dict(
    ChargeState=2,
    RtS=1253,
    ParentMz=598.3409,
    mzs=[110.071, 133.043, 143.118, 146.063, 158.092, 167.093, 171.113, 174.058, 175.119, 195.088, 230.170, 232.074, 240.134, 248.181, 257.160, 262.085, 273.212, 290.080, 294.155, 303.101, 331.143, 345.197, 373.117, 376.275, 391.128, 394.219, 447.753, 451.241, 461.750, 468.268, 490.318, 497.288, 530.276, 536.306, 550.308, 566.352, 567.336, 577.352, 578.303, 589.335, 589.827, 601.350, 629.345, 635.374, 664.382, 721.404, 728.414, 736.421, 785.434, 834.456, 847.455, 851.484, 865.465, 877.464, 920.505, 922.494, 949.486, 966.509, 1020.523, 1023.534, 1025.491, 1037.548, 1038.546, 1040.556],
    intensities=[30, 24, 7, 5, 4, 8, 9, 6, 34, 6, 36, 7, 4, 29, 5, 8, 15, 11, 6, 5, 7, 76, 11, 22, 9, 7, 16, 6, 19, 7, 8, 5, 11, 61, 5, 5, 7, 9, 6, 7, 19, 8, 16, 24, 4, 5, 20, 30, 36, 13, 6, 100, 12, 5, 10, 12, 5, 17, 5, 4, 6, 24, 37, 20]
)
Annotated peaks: 175.119 is y1 | 468.268 is y4 | 567.336 is y5 | 851.484 is y8 | 345.197 is b1 | 530.276 is b3 | 629.345 is b4 | 728.414 is b5 | 785.434 is b6 | 922.494 is b7 | 461.750 is b7^2 | 158.092 is y1-NH3 | 257.160 is y2-NH3 | 394.219 is y3-NH3 | 451.241 is y4-NH3 | 550.308 is y5-NH3 | 834.456 is y8-NH3 | 601.350 is a4 | 589.335 is parent-H2O^2 | 589.827 is parent-NH3^2 | 167.093 is int GH-CO | 195.088 is int GH | 294.155 is int VGH | 110.071 is imm(H) | 230.170 is tag ion
Proposed peptide: (tmt)-N(deam)GQVVGHVR
Confidence: 99%
Formula: C48[13C]4H87N16[15N]O15; Calculated mass: 1194.6672 Da; Error: +0.0 ppm; Intensity explained: 50%; Backbone bonds with an ion: 7 of 8; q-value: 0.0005; Source protein: Sarcosine dehydrogenase, mitochondrial (Sardh, Q99LB7); Position in protein: 846-854

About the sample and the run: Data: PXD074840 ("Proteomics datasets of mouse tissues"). Sample: Mus musculus. The sample: strain: C57BL/6N; sex: male and female mixed in TMT set. Peptides were produced with trypsin as the protease. Spectra were acquired by HCD fragmentation; the instrument was Orbitrap Exploris 240.